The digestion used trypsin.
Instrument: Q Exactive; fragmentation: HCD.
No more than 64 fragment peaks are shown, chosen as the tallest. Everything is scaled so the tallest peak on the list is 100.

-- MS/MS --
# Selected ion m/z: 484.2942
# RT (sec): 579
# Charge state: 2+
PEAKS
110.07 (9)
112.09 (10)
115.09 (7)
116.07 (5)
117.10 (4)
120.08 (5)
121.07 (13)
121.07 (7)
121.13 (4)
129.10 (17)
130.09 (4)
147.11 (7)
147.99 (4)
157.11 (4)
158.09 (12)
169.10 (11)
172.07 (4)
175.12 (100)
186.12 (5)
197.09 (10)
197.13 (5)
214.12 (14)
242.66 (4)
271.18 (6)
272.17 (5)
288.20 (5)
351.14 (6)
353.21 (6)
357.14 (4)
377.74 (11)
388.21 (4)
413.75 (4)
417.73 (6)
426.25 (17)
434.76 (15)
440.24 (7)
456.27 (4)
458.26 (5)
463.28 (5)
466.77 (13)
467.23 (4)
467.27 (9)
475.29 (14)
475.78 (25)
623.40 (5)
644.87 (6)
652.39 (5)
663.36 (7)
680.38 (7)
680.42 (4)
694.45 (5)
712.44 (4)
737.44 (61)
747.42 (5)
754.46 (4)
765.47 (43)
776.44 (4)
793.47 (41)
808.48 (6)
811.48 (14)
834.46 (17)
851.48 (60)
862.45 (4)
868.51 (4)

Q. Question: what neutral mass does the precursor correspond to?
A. Take the m/z, subtract 1.00728, multiply what remains by 2, and you get 966.574 Da.

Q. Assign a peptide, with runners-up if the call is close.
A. {"VNGGRPVLR": "secure"}

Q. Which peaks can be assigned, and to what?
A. 175.12 y1; 288.20 y2; 242.66 y4^2; 754.46 y7; 377.74 y7^2; 868.51 y8; 434.76 y8^2; 214.12 b2; 680.38 b7; 793.47 b8; 157.11 y1-H2O; 158.09 y1-NH3; 271.18 y2-NH3; 623.40 y5-NH3; 680.42 y6-NH3; 737.44 y7-NH3; 851.48 y8-NH3; 426.25 y8-NH3^2; 197.09 b2-NH3; 467.23 b5-NH3; 663.36 b7-NH3; 776.44 b8-NH3; 186.12 a2; 652.39 a7; 765.47 a8; 475.29 prec-H2O^2; 475.78 prec-NH3^2; 172.07 int(NG); 197.13 int(PV); 112.09 R-NH3 immonium

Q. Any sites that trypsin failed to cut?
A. None.

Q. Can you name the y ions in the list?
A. y1, y2, y4, y7 and y8.

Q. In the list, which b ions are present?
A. b2, b7 and b8.